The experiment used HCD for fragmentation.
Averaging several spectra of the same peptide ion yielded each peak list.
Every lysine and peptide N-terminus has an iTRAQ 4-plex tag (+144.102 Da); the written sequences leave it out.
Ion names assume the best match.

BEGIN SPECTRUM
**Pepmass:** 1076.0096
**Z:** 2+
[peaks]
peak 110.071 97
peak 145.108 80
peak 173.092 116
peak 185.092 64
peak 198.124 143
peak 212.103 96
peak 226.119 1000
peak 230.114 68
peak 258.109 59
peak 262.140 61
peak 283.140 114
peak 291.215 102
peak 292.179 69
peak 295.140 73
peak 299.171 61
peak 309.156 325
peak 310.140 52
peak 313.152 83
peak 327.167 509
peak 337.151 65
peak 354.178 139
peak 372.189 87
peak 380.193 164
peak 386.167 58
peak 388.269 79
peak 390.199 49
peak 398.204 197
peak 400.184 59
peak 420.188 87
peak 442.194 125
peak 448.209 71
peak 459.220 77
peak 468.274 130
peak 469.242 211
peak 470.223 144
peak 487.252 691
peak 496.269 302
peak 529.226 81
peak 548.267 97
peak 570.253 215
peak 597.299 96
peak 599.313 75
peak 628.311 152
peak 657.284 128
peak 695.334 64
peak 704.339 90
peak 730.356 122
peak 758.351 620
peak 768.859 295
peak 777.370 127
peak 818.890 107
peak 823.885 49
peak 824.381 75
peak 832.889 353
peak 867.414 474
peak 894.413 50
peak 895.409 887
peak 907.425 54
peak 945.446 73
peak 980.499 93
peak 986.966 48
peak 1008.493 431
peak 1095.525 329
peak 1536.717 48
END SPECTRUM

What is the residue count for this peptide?
It has 18 residues.

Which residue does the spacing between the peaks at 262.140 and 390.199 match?
Peak-to-peak difference 128.059; matches glutamine (Q), residue mass 128.059.

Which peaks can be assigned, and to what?
262.140	y3+ +TAA
390.199	y4+ +Q
487.252	y5+ +P
292.179	b1+ +F
496.269	b3+ +GF
758.351	b5+ +MM
895.409	b6+ +H
1008.493	b7+ +I
1095.525	b8+ +S
704.339	b11++ +PSQ
1536.717	b12+ +E
768.859	b12++
832.889	b13++ +Q
945.446	b15++ +PQ
372.189	y4-H2O+
469.242	y5-H2O+
470.223	y5-NH3+
597.299	y6-H2O+
695.334	b11-H2O++
823.885	b13-H2O++
824.381	b13-NH3++
986.966	b16-H2O++
468.274	a3+
730.356	a5+
867.414	a6+
980.499	a7+
173.092	TA internal
185.092	SP internal
198.124	QP-CO internal
212.103	QT-H2O internal
226.119	QP internal
230.114	QT internal
258.109	QE internal
295.140	PSQ-H2O internal
309.156	PQT-H2O internal
313.152	PSQ internal
327.167	PQT internal
354.178	QPQ internal
386.167	QEQ internal
398.204	PQTA internal
400.184	SPSQ internal
442.194	PSQE internal
570.253	PSQEQ internal
110.071	immonium H
145.108	tag ion

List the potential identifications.
FGFMMHISPSQEQPQTAA, firm

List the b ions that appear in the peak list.
b1, b3, b5, b6, b7, b8, b11, b12, b13 and b15.